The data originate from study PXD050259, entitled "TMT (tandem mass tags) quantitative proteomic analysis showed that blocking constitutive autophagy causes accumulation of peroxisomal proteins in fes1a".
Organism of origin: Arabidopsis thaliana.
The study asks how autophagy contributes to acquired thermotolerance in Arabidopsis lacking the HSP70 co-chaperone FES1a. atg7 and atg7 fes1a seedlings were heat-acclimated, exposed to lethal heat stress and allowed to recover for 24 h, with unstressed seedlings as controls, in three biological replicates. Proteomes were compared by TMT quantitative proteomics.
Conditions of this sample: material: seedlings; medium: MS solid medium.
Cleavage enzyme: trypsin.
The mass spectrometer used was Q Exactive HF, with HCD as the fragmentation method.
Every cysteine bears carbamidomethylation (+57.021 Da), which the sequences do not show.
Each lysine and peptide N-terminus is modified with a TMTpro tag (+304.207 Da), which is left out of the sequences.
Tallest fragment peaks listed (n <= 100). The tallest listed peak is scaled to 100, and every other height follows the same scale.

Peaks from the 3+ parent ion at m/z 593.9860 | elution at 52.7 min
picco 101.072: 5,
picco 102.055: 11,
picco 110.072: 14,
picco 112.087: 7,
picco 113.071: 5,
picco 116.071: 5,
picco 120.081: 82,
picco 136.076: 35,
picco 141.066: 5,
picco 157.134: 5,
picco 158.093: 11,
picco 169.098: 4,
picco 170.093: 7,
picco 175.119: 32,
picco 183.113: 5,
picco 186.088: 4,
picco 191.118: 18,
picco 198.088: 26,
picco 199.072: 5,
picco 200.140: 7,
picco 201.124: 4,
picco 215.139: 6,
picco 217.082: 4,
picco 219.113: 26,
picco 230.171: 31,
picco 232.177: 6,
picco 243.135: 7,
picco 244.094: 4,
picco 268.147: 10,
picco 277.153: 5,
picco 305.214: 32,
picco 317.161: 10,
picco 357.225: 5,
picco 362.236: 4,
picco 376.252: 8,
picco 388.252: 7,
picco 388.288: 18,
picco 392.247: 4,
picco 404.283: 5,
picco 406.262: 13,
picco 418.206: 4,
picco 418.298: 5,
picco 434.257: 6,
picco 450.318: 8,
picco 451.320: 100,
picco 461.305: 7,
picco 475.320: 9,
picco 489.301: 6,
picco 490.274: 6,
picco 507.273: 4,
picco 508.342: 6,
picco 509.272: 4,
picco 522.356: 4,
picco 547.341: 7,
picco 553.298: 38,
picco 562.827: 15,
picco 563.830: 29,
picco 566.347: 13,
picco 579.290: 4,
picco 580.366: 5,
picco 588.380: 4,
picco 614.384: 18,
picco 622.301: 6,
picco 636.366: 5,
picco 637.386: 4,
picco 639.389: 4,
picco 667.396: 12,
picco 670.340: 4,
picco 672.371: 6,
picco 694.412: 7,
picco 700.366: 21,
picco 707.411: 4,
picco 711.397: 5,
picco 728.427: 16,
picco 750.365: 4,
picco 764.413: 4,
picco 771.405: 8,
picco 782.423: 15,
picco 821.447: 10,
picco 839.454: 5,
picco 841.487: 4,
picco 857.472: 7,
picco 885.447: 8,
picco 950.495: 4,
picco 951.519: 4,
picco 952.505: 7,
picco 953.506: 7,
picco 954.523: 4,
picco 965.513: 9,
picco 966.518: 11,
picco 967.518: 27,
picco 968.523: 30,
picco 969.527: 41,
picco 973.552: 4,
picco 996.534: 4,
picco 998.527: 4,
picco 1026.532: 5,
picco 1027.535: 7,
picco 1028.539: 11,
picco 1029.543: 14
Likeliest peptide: TM(+15.99)FANIDTDK
Reliability: 99%
Could also be: none close
Modifications: oxidation on M2; Backbone bonds with an ion: 9 of 9; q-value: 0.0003
Peak labels: imm(F) (120.081); cleaved tag (305.214); b1 (406.262); y1 (451.320); b2-CH4SO (489.301); b2 (553.298); y2 (566.347); b3-CH4SO (636.366); y3 (667.396); a3 (672.371); b3 (700.366); b4-CH4SO (707.411); y4-H2O (764.413); b4 (771.405); y4 (782.423); b5-CH4SO (821.447); b5 (885.447); b6 (998.527)